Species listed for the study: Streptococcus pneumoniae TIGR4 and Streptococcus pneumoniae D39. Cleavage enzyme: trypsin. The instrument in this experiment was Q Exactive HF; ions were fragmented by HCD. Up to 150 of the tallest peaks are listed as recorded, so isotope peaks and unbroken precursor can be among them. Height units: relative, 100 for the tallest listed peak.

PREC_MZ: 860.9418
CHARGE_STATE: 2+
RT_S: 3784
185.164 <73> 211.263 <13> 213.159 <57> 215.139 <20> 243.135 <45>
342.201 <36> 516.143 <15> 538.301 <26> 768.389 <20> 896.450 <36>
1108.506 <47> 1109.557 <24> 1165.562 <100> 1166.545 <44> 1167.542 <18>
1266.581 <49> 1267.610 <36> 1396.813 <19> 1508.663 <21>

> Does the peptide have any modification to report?
Modifications to report: none.

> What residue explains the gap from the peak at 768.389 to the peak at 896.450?
The spacing of 128.061 matches glutamine (Q), whose residue mass is 128.059.

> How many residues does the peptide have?
Its length is 15 residues.

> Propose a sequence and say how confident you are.
VIELTGPDQTEYTVR - 0.99

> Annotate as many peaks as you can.
1165.562 [y10]; 185.164 [a2]; 213.159 [b2]; 1266.581 [y11]; 1108.506 [y9]; 243.135 [internal-IE]; 1166.545 [b11-NH3]; 342.201 [b3]; 896.450 [y7]; 538.301 [y4]; 215.139 [internal-LT]; 768.389 [y6]; 1167.542 [b11-NH3 isotope]

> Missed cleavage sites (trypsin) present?
Count: 0.

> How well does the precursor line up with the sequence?
The expected m/z is 860.9412, making the error +0.6 ppm.

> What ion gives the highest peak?
The peak at m/z 1165.562 comes from y10, that is, the last 10 residues (GPDQTEYTVR), charge 1+.

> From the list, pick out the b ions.
b2 and b3.